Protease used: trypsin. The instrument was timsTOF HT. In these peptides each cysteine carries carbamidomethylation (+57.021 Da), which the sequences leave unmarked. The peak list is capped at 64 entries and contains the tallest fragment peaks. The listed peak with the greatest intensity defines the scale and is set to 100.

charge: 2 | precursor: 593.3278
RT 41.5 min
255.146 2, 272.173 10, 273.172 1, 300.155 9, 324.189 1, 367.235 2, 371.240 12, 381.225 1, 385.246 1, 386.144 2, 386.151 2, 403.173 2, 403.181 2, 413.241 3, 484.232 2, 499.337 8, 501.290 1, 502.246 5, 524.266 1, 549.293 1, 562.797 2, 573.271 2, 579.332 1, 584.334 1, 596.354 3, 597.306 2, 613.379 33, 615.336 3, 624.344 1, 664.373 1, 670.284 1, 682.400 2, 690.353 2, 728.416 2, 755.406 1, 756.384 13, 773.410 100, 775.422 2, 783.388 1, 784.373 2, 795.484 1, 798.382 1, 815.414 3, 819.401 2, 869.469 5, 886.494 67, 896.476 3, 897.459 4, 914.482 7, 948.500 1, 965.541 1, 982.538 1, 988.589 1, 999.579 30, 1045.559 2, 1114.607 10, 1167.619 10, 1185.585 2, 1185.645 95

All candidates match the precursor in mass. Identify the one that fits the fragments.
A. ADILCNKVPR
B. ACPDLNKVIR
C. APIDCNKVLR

Best fit: A
Number of matched b and y ions: 13 for A, 1 for B and 1 for C.

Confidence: secure
Peak identities: 272.173 -> y(2); 371.240 -> y(3); 499.337 -> y(4); 613.379 -> y(5); 773.410 -> y(6); 886.494 -> y(7); 999.579 -> y(8); 1114.607 -> y(9); 300.155 -> b(3); 413.241 -> b(4); 573.271 -> b(5); 815.414 -> b(7); 914.482 -> b(8); 255.146 -> y(2)-NH3; 596.354 -> y(5)-NH3; 756.384 -> y(6)-NH3; 869.469 -> y(7)-NH3; 549.293 -> y(9)-NH3 2+; 670.284 -> b(6)-NH3; 798.382 -> b(7)-NH3; 896.476 -> b(8)-H2O; 897.459 -> b(8)-NH3; 385.246 -> a(4); 1185.645 -> parent; 502.246 -> CNKV internal